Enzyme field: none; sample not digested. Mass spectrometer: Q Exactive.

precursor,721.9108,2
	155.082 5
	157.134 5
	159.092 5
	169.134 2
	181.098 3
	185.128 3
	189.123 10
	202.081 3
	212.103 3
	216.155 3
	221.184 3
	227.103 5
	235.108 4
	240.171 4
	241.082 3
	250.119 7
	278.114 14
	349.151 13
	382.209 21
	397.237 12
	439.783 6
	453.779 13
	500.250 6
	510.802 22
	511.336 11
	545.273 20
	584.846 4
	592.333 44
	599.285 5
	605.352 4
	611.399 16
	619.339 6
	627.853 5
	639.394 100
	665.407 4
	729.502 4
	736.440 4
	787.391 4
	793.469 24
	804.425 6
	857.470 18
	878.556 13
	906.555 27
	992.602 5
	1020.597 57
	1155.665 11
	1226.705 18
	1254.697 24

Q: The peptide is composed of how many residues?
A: 14 residues in total.

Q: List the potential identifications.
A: LARVAQPGINYALG
Confidence in the match: 99%

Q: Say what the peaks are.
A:
* 155.082 = int. PG
* 157.134 = a2
* 185.128 = b2
* 189.123 = y2
* 235.108 = int. YA
* 250.119 = int. NY-CO
* 278.114 = int. NY
* 349.151 = int. NYA
* 382.209 = int. PGIN
* 397.237 = b8^2
* 453.779 = b9^2
* 510.802 = b10^2
* 511.336 = b5
* 545.273 = int. PGINY
* 592.333 = b11^2
* 611.399 = a6
* 619.339 = b12-NH3^2
* 627.853 = b12^2
* 639.394 = b6
* 736.440 = b7
* 793.469 = b8
* 804.425 = y8
* 878.556 = a9
* 906.555 = b9
* 992.602 = a10
* 1020.597 = b10
* 1226.705 = a12
* 1254.697 = b12

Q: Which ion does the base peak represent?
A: The identity of the m/z 639.394 peak is b6: the first 6 residues (LARVAQ), charge 1+.

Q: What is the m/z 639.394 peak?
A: m/z 639.394 corresponds to b6, i.e. the first 6 residues (LARVAQ), charge 1+.